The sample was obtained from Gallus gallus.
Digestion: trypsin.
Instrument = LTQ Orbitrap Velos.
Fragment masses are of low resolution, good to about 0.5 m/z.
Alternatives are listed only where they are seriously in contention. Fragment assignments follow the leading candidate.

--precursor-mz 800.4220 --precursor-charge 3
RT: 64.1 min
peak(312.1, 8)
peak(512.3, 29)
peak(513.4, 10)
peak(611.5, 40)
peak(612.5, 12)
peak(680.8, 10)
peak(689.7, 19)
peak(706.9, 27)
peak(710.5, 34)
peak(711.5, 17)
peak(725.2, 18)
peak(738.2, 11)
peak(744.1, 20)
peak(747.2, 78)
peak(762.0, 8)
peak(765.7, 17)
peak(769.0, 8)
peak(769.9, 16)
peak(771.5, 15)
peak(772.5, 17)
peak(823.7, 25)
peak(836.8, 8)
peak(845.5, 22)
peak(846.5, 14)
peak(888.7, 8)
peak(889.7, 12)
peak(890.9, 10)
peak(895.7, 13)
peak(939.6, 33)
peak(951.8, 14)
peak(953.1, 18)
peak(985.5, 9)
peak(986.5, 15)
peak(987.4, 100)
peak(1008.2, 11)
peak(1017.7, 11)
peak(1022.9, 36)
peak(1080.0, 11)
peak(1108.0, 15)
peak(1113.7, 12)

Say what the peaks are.
312.1 (y2 +HR), 512.3 (y4 +TV), 611.5 (y5 +V), 710.5 (y6 +V), 823.7 (y7 +L), 951.8 (y8 +Q), 1022.9 (y9 +A), 890.9 (y16++), 1080.0 (y20++), 744.1 (y21+++ +A), 889.7 (b10), 1017.7 (b11 +Q), 689.7 (b14++ +CQE), 725.2 (b15++ +A), 845.5 (b17++ +QL), 747.2 (y13-H2O++), 772.5 (b9-H2O), 836.8 (b17-H2O++), 513.4 (y4 iso1), 612.5 (y5 iso1), 711.5 (y6 iso1)

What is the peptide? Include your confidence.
{"AVAGSHPVAVQCQEAQLVVTVHR": "99%"}

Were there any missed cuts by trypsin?
Zero missed sites.

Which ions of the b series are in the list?
b10, b11, b14, b15 and b17.

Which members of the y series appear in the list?
y2, y4, y5, y6, y7, y8, y9, y16, y20 and y21.